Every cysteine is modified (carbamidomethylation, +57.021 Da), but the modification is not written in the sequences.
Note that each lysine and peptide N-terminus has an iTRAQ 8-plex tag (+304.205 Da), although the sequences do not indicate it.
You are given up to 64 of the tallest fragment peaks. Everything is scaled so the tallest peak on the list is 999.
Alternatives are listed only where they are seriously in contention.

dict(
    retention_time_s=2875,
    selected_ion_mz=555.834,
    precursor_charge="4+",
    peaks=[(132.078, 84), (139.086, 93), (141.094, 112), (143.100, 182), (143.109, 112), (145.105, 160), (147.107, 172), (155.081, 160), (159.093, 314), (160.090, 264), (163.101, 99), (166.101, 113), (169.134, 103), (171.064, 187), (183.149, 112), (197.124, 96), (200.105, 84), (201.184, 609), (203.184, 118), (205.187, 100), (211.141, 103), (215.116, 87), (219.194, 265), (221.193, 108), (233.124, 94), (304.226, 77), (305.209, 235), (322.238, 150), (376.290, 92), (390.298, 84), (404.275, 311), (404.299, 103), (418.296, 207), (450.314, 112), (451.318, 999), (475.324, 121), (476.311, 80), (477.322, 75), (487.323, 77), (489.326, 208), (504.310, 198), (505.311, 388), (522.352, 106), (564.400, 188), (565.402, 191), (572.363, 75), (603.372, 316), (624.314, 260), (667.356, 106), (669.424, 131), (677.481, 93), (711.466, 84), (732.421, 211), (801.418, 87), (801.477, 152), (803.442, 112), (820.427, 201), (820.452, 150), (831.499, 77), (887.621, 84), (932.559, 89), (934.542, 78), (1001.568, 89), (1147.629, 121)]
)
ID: VAQLDTSQWPLLLK, 0.99
Calculated mass: 2219.3139 Da; Share of listed intensity explained: 29%; Backbone bonds with an ion: 9 of 13; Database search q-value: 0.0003; Protein: H/ACA ribonucleoprotein complex subunit DKC1 (Dkc1, Q9ESX5); Residues: 44-57; Neutral mass: 2219.307 Da; Order not shown by the fragments: L4-D5, T6-Q8, P10-L11
What each peak is:
* 159.09 = immonium W
* 305.21 = whole tag
* 376.29 = a1
* 404.28 = b1
* 451.32 = y1
* 475.32 = b2
* 564.40 = y2
* 603.37 = b3
* 677.48 = y3
* 831.50 = b5
* 887.62 = y5
* 1001.57 = b7-H2O
* 1147.63 = b8

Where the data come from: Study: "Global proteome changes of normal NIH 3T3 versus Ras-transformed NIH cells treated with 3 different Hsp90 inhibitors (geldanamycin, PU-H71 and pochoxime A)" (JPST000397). Species sampled: Mus musculus. Experimental condition: material: cultured fibroblast cells; time: 24 h treatment; medium: DMEM with 10% fetal bovine serum; mixed in run: normal NIH-3T3 and Ras-transformed NIH-3T3 cells treated with vehicle (DMSO), geldanamycin, PU-H71 or pochoxime A. Digestion of the proteins employed trypsin. The peptides were measured on TripleTOF 5600.